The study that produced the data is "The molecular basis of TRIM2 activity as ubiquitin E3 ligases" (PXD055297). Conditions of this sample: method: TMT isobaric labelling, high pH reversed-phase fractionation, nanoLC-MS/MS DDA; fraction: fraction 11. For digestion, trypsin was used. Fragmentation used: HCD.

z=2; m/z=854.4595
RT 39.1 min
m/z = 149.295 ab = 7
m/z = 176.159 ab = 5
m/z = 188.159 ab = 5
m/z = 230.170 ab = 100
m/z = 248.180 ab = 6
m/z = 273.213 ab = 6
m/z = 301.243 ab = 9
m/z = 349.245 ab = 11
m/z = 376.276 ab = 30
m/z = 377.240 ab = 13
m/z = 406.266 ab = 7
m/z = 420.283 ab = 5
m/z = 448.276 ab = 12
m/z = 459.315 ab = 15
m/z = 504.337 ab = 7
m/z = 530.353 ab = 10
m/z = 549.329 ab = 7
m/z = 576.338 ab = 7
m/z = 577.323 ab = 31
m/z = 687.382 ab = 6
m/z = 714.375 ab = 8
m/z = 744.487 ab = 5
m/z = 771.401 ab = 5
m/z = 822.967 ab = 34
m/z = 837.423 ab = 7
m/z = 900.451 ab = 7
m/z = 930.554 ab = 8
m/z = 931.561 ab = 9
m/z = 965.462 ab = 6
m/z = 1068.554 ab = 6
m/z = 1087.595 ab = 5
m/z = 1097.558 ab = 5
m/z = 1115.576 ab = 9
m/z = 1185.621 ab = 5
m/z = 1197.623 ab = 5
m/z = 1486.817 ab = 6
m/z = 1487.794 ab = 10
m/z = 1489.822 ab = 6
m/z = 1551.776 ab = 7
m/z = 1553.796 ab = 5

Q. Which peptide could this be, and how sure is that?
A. (tmt)-FAEHGETLAM(ox)K(tmt) 99%

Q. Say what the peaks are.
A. 230.170 tag ion, 577.323 b3, 376.276 y1, 459.315 y2-CH4SO, 377.240 b1, 448.276 b2, 349.245 a1, 530.353 y3-CH4SO, 931.561 y7-CH4SO 13C, 930.554 y7-CH4SO, 714.375 b4, 549.329 a3, 576.338 y3-H2O, 900.451 b6, 1185.621 b9, 420.283 a2, 771.401 b5, 744.487 y5-CH4SO

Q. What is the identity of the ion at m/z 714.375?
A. mz=714.375; ion=b4; description=the first 4 residues (FAEH), charge 1+

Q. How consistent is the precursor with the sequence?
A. The m/z calculates to 854.4606, so the error is -1.3 ppm.

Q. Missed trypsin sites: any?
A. Count: 0.